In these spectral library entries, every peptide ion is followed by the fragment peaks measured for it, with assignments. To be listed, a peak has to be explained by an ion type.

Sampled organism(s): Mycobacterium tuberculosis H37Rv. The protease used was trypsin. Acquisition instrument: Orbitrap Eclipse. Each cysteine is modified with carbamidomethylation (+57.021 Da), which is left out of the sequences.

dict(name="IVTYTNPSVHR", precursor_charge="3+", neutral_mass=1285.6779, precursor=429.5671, peaks=[
    (110.071, 4, "H immonium"),
    (136.076, 6, "Y immonium"),
    (158.093, 5, "y1-NH3"),
    (175.119, 30, "y1"),
    (185.165, 100, "a2"),
    (213.160, 21, "b2"),
    (298.171, 3, "y5^2+"),
    (498.278, 4, "y4"),
    (595.332, 13, "y5"),
    (709.377, 4, "y6"),
    (810.420, 7, "y7")
])
Confidence: 98%

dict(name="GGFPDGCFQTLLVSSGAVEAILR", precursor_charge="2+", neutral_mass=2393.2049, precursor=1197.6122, peaks=[
    (120.081, 21, "F immonium"),
    (175.119, 22, "y1"),
    (213.087, 17, "int(PD)"),
    (215.138, 6, "int(TL)"),
    (270.109, 20, "int(PDG)"),
    (288.203, 9, "y2"),
    (314.173, 7, "int(EAI)"),
    (333.086, 7, "int(DGC)"),
    (401.288, 7, "y3"),
    (430.140, 21, "int(PDGC)"),
    (472.326, 28, "y4"),
    (601.369, 6, "y5"),
    (705.270, 22, "int(PDGCFQ)"),
    (828.496, 20, "y8"),
    (915.530, 30, "y9"),
    (1002.561, 100, "y10"),
    (1101.628, 66, "y11"),
    (1214.713, 86, "y12"),
    (1327.790, 35, "y13"),
    (1428.836, 35, "y14"),
    (1556.905, 10, "y15")
])
Confidence: 99%

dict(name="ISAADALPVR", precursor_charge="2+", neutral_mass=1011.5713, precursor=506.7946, peaks=[
    (158.092, 9, "y1-NH3"),
    (173.128, 26, "a2"),
    (175.119, 24, "y1"),
    (183.113, 31, "b2-H2O"),
    (201.123, 25, "b2"),
    (230.113, 34, "int(SAA)"),
    (254.149, 29, "b3-H2O"),
    (343.197, 13, "b4"),
    (354.216, 14, "y3-NH3"),
    (371.240, 28, "y3"),
    (484.324, 17, "y4"),
    (498.279, 22, "precursor-NH3^2+"),
    (555.362, 58, "y5"),
    (670.389, 55, "y6"),
    (741.427, 48, "y7"),
    (812.463, 87, "y8"),
    (881.491, 13, "y9-H2O"),
    (899.496, 100, "y9")
])
Confidence: 99%

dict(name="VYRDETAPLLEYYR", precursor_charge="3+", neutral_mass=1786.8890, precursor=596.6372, peaks=[
    (136.076, 34, "Y immonium"),
    (175.119, 29, "y1"),
    (321.159, 13, "y2-NH3"),
    (477.258, 19, "y7^2+"),
    (484.219, 10, "y3-NH3"),
    (501.248, 22, "y3"),
    (630.290, 50, "y4"),
    (743.375, 100, "y5"),
    (763.377, 14, "y12^2+"),
    (764.357, 12, "b6"),
    (807.404, 45, "b13^2+"),
    (835.396, 67, "b7"),
    (856.456, 34, "y6"),
    (953.509, 44, "y7"),
    (1045.541, 22, "b9")
])
Confidence: 99%

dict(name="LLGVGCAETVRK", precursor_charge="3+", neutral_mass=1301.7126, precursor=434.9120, peaks=[
    (129.102, 100, "y1-H2O"),
    (130.086, 19, "y1-NH3"),
    (133.043, 12, "C(cam) immonium"),
    (147.112, 30, "y1"),
    (199.180, 72, "a2"),
    (227.176, 12, "b2"),
    (303.215, 9, "y2"),
    (432.224, 11, "y7^2+"),
    (460.734, 49, "y8^2+"),
    (503.331, 28, "y4"),
    (510.268, 12, "y9^2+"),
    (538.779, 35, "y10^2+"),
    (632.372, 37, "y5"),
    (703.410, 76, "y6"),
    (863.442, 17, "y7"),
    (920.461, 98, "y8")
])
Confidence: 99%